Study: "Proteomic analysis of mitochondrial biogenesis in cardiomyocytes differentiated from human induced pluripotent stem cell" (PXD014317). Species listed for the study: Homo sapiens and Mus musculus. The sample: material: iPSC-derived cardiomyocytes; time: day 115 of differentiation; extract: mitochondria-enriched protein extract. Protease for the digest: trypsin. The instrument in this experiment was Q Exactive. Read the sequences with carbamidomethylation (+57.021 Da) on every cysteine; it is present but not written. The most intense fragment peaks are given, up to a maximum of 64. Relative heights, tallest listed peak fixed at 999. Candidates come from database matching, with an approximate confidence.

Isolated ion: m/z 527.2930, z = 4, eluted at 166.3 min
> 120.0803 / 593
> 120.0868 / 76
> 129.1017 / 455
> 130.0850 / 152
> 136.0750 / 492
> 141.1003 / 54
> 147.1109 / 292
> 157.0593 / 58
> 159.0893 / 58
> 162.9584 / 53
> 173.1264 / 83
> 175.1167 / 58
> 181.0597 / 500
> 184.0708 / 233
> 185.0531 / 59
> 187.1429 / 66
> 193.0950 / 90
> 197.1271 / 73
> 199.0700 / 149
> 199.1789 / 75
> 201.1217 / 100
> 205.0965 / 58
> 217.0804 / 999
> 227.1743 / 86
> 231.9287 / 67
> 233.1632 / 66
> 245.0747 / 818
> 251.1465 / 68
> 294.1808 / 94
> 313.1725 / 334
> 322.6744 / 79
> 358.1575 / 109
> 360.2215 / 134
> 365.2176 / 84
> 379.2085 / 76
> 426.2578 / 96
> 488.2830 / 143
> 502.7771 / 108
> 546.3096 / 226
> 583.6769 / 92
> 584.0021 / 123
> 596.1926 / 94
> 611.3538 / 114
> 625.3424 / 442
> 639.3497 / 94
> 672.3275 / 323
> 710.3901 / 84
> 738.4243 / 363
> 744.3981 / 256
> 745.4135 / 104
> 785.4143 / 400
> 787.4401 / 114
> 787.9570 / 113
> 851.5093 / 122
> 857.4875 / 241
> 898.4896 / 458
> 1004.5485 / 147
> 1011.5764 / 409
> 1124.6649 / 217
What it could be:
1. DELLSARDEILLLHQAAAK (99%)
Mods: none; Precursor error: -2.5 ppm; Share of listed intensity explained: 44%; Bond coverage: 9 of 18; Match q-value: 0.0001; Protein: Sarcolemmal membrane-associated protein (SLMAP, Q14BN4); Protein positions: 575-593; Organism: Homo sapiens; Residues whose order the peaks leave open: D1-E2, L4-R7, D8-L11
Interpreted peaks: 129.1017 (y1-H2O) | 130.0850 (y1-NH3) | 147.1109 (y1) | 201.1217 (y2-NH3) | 217.0804 (a2) | 245.0747 (b2) | 313.1725 (y6^2+) | 358.1575 (b3) | 360.2215 (y4) | 379.2085 (int(LHQ)) | 426.2578 (y8^2+) | 488.2830 (y5) | 583.6769 (y16^3+) | 625.3424 (y6) | 738.4243 (y7) | 785.4143 (b7) | 851.5093 (y8)